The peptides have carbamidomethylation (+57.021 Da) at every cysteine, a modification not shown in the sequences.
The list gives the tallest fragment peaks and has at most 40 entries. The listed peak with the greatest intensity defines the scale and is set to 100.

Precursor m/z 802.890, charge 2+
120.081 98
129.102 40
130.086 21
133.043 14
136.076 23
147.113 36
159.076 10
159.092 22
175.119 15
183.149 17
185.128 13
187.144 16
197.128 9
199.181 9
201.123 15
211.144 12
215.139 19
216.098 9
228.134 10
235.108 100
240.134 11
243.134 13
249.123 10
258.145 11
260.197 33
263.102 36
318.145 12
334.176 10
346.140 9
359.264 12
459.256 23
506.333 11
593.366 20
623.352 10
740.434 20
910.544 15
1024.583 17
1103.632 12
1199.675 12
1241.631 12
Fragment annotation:
147.113 → y1
260.197 → y2
359.264 → y3
506.333 → y4
593.366 → y5
740.434 → y6
910.544 → y8
1024.583 → y9
1241.631 → y11
263.102 → b2
129.102 → y1-H2O
130.086 → y1-NH3
346.140 → b3-H2O
235.108 → a2
159.076 → int. TG
249.123 → int. FT
334.176 → int. SFV
120.081 → immonium F
133.043 → immonium C(cam)
Interpretation: DFTGCNGLFSFVLK
Estimated probability: 99%
Explained intensity: 64% | Species: Aliivibrio salmonicida | Stretches of unproven order: D1-F2, G4-C5, G7-L8

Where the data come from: Taxon: Aliivibrio salmonicida LFI1238. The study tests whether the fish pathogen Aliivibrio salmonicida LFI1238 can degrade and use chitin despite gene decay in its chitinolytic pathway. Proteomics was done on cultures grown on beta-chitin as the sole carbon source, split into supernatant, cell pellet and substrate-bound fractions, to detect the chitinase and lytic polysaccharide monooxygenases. Sample conditions: strain: LFI1238; medium: minimal medium with 1% beta-chitin as sole carbon source; time: mid-exponential phase. Proteins were proteolysed with trypsin. Spectra from Q Exactive, fragmentation method HCD.